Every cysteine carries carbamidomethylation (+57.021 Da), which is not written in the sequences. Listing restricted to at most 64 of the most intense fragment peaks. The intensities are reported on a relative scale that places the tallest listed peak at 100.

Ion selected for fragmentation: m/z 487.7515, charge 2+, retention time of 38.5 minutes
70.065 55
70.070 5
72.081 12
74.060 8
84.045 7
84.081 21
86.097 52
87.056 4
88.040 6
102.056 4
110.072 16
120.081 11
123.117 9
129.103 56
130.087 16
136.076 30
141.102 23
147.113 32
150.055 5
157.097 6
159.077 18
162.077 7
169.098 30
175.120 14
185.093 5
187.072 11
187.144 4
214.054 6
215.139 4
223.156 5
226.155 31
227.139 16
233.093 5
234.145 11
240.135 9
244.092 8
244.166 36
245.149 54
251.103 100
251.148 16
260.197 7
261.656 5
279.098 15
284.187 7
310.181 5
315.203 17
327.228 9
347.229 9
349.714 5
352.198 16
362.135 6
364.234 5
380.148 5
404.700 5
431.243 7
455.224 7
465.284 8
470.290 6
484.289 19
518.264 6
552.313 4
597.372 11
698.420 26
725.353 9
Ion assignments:
ion	m/z
y1-H2O	129.103
Imm-P	70.065
Imm-L/I	86.097
y1	147.113
Imm-K-NH3	84.081
a2	159.077
y3	315.203
y1-NH3	130.087
b2	187.072
b3	244.092
Imm-T	74.060
a1	88.040
Interpretation: DAGATMIPAK
Estimated confidence: 70%
Close rivals: DAGATMIAPK 20%
These differ by one swap of neighbours.
Neutral mass: 973.488 Da

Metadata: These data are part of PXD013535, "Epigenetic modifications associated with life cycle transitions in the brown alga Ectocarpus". Biological source: Ectocarpus siliculosus. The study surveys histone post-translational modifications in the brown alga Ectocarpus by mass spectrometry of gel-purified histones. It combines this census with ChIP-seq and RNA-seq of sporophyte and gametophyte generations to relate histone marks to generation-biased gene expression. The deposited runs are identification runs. Histones acid-extracted from isolated nuclei, TCA-precipitated, separated on 14% SDS-PAGE; bands excised and digested with trypsin/LysC (or chymotrypsin, ArgC, elastase); nanoLC-MS/MS on Q Exactive HF-X or TripleTOF 6600, Mascot search. The sample: strain: Ec32; material: histones from isolated nuclei; extract: acid-extracted histones, SDS-PAGE gel band, protease digest. Proteins were cut into peptides with trypsin. Run on Q Exactive HF-X, fragmented with HCD.